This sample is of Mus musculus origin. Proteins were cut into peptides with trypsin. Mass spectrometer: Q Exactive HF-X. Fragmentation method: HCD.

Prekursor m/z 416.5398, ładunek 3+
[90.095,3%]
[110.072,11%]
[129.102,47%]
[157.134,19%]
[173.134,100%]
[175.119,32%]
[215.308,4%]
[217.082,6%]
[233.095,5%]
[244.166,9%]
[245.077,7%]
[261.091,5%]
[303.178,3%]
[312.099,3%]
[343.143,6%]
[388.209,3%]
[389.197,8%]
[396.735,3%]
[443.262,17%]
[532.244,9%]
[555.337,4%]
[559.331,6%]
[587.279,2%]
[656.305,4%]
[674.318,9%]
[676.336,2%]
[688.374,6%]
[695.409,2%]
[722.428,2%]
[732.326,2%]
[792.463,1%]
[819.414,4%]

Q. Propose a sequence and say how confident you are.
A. ALDEMEKQQR
Confidence: 99%

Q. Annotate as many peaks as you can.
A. 157.134 a2, 175.119 y1, 303.178 y2, 532.244 y8²⁺, 559.331 y4, 688.374 y5, 819.414 y6

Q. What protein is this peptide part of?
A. Paraspeckle component 1 (Pspc1, Q8R326), residues 280 to 289.